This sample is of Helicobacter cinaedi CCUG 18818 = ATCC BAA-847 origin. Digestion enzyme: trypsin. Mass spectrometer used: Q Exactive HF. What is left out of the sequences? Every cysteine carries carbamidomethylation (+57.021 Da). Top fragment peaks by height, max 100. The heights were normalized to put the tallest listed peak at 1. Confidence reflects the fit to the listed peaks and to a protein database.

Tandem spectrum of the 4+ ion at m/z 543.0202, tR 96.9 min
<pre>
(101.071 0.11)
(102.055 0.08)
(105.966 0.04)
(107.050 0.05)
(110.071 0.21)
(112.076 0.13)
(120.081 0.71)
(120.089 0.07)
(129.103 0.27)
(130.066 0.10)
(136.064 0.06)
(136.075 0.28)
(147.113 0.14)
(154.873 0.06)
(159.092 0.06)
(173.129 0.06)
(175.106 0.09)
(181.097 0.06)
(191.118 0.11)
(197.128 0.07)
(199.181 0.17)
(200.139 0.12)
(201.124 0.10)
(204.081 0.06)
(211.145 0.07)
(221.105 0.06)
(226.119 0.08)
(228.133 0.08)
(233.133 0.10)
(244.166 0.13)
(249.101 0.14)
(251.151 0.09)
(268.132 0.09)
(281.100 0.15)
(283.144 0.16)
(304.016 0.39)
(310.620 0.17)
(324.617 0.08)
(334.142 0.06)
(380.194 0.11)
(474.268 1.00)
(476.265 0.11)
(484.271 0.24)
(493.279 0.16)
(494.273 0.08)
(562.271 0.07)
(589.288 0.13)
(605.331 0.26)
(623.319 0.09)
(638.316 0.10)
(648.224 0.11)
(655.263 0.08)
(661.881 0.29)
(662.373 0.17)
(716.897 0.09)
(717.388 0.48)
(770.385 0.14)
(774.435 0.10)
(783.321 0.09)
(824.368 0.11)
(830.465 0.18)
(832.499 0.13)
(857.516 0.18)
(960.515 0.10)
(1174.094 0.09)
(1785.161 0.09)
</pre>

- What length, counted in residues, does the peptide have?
  Its length is 18 residues.

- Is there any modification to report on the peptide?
  Yes, the peptide has oxidation on M1.

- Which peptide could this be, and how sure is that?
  {"M[+15.9949]PGWCAQLLEHIKDPTTR": "very high"}

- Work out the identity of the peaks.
  474.268 y4 | 717.388 y6 | 661.881 y11(2+) | 605.331 y10(2+) | 484.271 y8(2+) | 110.071 imm H | 830.465 y7 | 493.279 internal-LLEH | 589.288 y5 | 101.071 imm Q | 648.224 b5 | 380.194 internal-LEH | 783.321 b7-CH4SO | 623.319 y15(3+) | 716.897 y12-H2O(2+) | 655.263 b6-CH4SO | 494.273 internal-HIKD | 102.055 imm E | 181.097 b2-CH4SO | 159.092 imm W

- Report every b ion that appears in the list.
  b5.

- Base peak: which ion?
  The ion y4 gives the peak at m/z 474.268; it corresponds to the last 4 residues (PTTR), charge 1+.

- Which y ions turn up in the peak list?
  y4, y5, y6, y7, y8, y10, y11 and y15.

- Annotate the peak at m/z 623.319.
  m/z: 623.319 | Ion: y15(3+) | Description: the last 15 residues (WCAQLLEHIKDPTTR), charge 3+